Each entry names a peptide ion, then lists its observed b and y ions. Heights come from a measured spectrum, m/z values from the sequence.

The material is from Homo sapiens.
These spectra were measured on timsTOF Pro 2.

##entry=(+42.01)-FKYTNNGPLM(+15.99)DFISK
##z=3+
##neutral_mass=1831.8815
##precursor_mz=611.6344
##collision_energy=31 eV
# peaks
x = 434.203, rel_int = 82, label = b7++
x = 435.225, rel_int = 46, label = y7++
x = 483.752, rel_int = 59, label = y8++
x = 494.297, rel_int = 92, label = y4
x = 539.272, rel_int = 78, label = b9++
x = 582.292, rel_int = 57, label = b4
x = 609.324, rel_int = 100, label = y5
x = 696.335, rel_int = 48, label = b5
x = 756.360, rel_int = 50, label = y6
x = 867.400, rel_int = 63, label = b7
x = 964.452, rel_int = 43, label = b8
x = 966.496, rel_int = 36, label = y8
x = 1077.536, rel_int = 26, label = b9
x = 1599.751, rel_int = 6, label = b13
END

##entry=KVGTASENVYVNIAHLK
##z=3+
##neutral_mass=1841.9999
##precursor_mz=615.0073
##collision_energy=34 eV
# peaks
x = 260.197, rel_int = 14, label = y2
x = 337.179, rel_int = 8, label = b7++
x = 394.201, rel_int = 16, label = b8++
x = 397.256, rel_int = 22, label = y3
x = 397.748, rel_int = 11, label = y7++
x = 443.735, rel_int = 24, label = b9++
x = 457.277, rel_int = 14, label = b5
x = 468.293, rel_int = 11, label = y4
x = 479.279, rel_int = 15, label = y8++
x = 528.814, rel_int = 17, label = y9++
x = 544.309, rel_int = 4, label = b6
x = 581.377, rel_int = 32, label = y5
x = 673.352, rel_int = 13, label = b7
x = 693.872, rel_int = 23, label = y12++
x = 695.420, rel_int = 42, label = y6
x = 787.394, rel_int = 100, label = b8
x = 794.488, rel_int = 97, label = y7
x = 886.463, rel_int = 46, label = b9
x = 957.552, rel_int = 35, label = y8
x = 1049.526, rel_int = 32, label = b10
x = 1056.620, rel_int = 15, label = y9
x = 1148.595, rel_int = 17, label = b11
END

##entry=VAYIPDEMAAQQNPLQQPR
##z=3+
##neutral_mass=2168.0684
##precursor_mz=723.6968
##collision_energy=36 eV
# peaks
x = 272.172, rel_int = 37, label = y2
x = 334.176, rel_int = 48, label = b3
x = 369.716, rel_int = 67, label = y6++
x = 400.230, rel_int = 55, label = y3
x = 426.738, rel_int = 39, label = y7++
x = 447.260, rel_int = 28, label = b4
x = 490.767, rel_int = 29, label = y8++
x = 528.289, rel_int = 43, label = y4
x = 544.313, rel_int = 13, label = b5
x = 554.797, rel_int = 42, label = y9++
x = 590.315, rel_int = 34, label = y10++
x = 641.373, rel_int = 64, label = y5
x = 659.340, rel_int = 27, label = b6
x = 738.426, rel_int = 100, label = y6
x = 788.383, rel_int = 40, label = b7
x = 813.389, rel_int = 35, label = y14++
x = 852.469, rel_int = 49, label = y7
x = 861.915, rel_int = 76, label = y15++
x = 918.457, rel_int = 35, label = y16++
x = 919.423, rel_int = 20, label = b8
x = 980.527, rel_int = 41, label = y8
x = 990.460, rel_int = 32, label = b9
x = 1061.497, rel_int = 20, label = b10
x = 1108.586, rel_int = 45, label = y9
x = 1179.623, rel_int = 15, label = y10
x = 1189.556, rel_int = 12, label = b11
x = 1250.660, rel_int = 12, label = y11
x = 1317.614, rel_int = 11, label = b12
x = 1381.700, rel_int = 15, label = y12
x = 1431.657, rel_int = 13, label = b13
END